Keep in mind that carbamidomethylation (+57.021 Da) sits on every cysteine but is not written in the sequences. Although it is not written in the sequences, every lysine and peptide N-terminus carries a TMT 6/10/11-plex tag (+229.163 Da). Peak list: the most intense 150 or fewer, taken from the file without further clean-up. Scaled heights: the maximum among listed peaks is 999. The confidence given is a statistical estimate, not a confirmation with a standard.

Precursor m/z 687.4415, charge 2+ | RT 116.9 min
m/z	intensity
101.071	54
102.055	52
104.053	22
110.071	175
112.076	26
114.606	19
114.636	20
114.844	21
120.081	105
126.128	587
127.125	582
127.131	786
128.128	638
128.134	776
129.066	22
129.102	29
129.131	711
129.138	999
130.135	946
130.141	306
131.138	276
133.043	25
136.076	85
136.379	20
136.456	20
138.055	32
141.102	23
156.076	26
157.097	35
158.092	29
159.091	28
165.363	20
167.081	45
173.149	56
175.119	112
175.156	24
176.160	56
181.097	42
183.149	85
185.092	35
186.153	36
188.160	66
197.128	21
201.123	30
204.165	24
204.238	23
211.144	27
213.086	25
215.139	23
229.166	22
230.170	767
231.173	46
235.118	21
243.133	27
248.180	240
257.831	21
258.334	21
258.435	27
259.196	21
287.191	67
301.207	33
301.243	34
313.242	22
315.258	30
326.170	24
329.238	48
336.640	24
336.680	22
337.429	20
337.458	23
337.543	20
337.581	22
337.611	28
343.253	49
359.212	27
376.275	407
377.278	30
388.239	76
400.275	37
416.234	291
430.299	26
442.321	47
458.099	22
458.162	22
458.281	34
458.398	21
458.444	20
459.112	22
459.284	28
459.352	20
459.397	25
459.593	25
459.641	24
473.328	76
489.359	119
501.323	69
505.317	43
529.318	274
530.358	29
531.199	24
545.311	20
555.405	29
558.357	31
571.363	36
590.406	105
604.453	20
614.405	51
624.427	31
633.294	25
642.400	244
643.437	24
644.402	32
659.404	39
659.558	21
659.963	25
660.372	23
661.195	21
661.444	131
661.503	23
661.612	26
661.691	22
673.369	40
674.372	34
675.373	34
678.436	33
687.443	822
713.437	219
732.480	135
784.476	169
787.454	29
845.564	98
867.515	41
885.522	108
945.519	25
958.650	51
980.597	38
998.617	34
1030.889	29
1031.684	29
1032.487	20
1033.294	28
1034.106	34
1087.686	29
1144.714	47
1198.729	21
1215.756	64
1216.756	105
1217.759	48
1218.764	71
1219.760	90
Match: GELLAATLK
Certainty: very high, 99%
PTMs: only the fixed ones | Precursor error: -0.8 ppm | Explained intensity: 73% | Bond coverage: 8 of 8 | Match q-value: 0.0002 | From protein: KICSTOR complex protein kaptin (Kptn, Q8VCX6) | Residues: 38-46 | Protein's organism: Mus musculus
What each peak is: 102.06 (Imm-E), 126.13 (reporter), 127.13 (reporter), 127.13 (reporter), 128.13 (reporter), 128.13 (reporter), 129.13 (reporter), 129.14 (reporter), 130.14 (reporter), 130.14 (reporter), 131.14 (reporter), 197.13 (internal-TL-H2O), 215.14 (internal-TL), 230.17 (intact tag), 231.17 (intact tag iso1), 243.13 (internal-EL), 259.20 (a1), 287.19 (b1), 376.28 (y1), 377.28 (y1 iso1), 388.24 (a2), 416.23 (b2), 489.36 (y2), 501.32 (a3), 529.32 (b3), 590.41 (y3), 614.41 (a4), 642.40 (b4), 643.44 (y4-H2O), 661.44 (y4), 678.44 (precursor-H2O++), 687.44 (precursor++), 713.44 (b5), 732.48 (y5), 784.48 (b6), 845.56 (y6), 867.52 (b7-H2O), 885.52 (b7), 958.65 (y7), 980.60 (b8-H2O), 1087.69 (y8)

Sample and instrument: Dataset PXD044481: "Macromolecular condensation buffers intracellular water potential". Material from Mus musculus was analysed. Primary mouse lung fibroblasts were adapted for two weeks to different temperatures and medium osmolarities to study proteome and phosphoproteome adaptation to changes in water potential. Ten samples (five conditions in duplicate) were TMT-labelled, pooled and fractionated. Conditions of this sample: material: primary lung fibroblasts; tmt channels: control, hypoosmotic, hyperosmotic, low temperature, high temperature (duplicates) mixed in one run. The digest was prepared with trypsin. Which instrument and fragmentation? Q Exactive and HCD.